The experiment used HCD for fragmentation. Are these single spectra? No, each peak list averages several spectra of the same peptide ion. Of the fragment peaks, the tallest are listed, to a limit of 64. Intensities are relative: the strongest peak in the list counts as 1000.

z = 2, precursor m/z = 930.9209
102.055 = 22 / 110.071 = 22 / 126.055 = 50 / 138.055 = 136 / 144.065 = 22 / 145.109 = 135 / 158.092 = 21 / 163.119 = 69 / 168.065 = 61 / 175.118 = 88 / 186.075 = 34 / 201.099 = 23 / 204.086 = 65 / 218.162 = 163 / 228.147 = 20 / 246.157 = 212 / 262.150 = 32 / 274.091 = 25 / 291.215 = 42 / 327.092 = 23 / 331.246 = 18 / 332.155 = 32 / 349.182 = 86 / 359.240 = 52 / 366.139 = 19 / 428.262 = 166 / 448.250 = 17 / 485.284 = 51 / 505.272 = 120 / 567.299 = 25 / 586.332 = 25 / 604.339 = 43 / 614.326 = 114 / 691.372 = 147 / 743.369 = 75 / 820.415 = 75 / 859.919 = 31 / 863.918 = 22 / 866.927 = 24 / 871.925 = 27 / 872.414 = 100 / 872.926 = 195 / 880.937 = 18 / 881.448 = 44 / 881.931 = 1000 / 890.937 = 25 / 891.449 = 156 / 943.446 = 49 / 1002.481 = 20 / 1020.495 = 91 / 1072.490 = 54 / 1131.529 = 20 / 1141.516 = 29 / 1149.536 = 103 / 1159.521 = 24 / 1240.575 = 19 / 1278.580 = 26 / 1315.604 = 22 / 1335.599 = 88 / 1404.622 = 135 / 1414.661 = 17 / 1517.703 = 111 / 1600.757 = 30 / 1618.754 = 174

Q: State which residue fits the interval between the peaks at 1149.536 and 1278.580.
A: The gap comes to 129.044. The residue that fits is glutamate (E), residue mass 129.043.

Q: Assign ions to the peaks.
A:
m/z 175.118: y1 +R
m/z 262.150: y2 +S
m/z 349.182: y3 +S
m/z 448.250: y4 +V
m/z 505.272: y5 +G
m/z 604.339: y6 +V
m/z 691.372: y7 +S
m/z 820.415: y8 +E
m/z 891.449: y9 +A
m/z 1020.495: y10 +E
m/z 1149.536: y11 +E
m/z 1278.580: y12 +E
m/z 1335.599: y13 +G
m/z 246.157: b1 +(+144.10)-T
m/z 359.240: b2 +L
m/z 158.092: y1-NH3
m/z 332.155: y3-NH3
m/z 586.332: y6-H2O
m/z 1002.481: y10-H2O
m/z 1131.529: y11-H2O
m/z 1404.622: y14-H3PO4
m/z 1517.703: y15-H3PO4
m/z 428.262: b3-H3PO4
m/z 485.284: b4-H3PO4
m/z 614.326: b5-H3PO4
m/z 743.369: b6-H3PO4
m/z 872.414: b7-H3PO4
m/z 943.446: b8-H3PO4
m/z 1072.490: b9-H3PO4
m/z 1159.521: b10-H3PO4
m/z 1315.604: b12-H3PO4
m/z 218.162: a1
m/z 331.246: a2
m/z 881.931: prec-H3PO4++
m/z 102.055: E immonium
m/z 145.109: whole tag

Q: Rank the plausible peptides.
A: (+144.10)-TLS(+79.97)GEEEAESVGVSSR
Posterior probability: 99%